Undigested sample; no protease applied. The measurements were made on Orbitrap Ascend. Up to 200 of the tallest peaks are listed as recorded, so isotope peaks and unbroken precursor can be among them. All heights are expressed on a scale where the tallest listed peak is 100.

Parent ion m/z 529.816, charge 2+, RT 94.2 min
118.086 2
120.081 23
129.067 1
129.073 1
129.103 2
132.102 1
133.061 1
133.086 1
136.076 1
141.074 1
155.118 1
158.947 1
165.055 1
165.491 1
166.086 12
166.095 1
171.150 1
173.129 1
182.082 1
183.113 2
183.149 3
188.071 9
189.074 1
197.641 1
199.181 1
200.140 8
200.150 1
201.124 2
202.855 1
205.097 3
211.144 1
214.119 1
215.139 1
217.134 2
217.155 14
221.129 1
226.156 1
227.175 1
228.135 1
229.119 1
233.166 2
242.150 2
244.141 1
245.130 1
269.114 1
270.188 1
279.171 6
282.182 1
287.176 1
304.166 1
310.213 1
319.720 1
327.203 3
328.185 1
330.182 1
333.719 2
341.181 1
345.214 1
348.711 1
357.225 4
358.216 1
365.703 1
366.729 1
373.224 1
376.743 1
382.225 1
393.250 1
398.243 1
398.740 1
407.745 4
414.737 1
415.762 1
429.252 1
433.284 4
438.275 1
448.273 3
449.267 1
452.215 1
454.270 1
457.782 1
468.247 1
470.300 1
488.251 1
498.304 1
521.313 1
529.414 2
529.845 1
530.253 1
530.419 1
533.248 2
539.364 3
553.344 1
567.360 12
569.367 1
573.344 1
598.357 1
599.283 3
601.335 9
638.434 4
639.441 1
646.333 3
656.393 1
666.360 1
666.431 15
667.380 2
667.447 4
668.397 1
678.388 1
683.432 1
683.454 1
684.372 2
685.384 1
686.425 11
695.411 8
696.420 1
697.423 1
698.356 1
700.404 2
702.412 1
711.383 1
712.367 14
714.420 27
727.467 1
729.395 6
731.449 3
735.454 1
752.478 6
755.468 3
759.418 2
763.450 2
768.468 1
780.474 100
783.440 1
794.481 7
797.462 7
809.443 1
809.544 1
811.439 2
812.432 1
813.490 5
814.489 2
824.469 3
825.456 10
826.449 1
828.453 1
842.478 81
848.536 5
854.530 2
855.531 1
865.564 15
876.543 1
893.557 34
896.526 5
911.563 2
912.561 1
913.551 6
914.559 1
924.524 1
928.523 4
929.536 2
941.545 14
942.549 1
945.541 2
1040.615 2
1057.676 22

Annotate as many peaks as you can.
118.086 is y(1), 217.155 is y(2), 345.214 is y(3), 911.563 is y(8), 245.130 is b(2), 373.224 is b(3), 488.251 is b(4), 601.335 is b(5), 714.420 is b(6), 842.478 is b(7), 941.545 is b(8), 327.203 is y(3)-H2O, 328.185 is y(3)-NH3, 668.397 is y(6)-H2O, 348.711 is b(6)-H2O++, 824.469 is b(7)-H2O, 825.456 is b(7)-NH3, 924.524 is b(8)-NH3, 217.134 is a(2), 573.344 is a(5), 686.425 is a(6), 913.551 is a(8), 341.181 is int(PKD), 454.270 is int(PKDL), 470.300 is int(KDLI), 695.411 is int(PKDLIQ), 120.081 is imm(F), 696.420 is int(PKDLIQ) M+1, 697.423 is int(PKDLIQ) M+2, 912.561 is y(8) M+1, 914.559 is a(8) M+1, 942.549 is b(8) M+1

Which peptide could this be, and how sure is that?
FPKDLIQVV
Confidence in the match: confident, 99%
Next best: none

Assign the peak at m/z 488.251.
For m/z 488.251, the assignment is b(4): the first 4 residues (FPKD), charge 1+.

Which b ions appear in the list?
b2, b3, b4, b5, b6, b7 and b8.

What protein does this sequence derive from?
Transport and Golgi organization protein 1 homolog (MIA3, Q5JRA6), residues 97 to 105.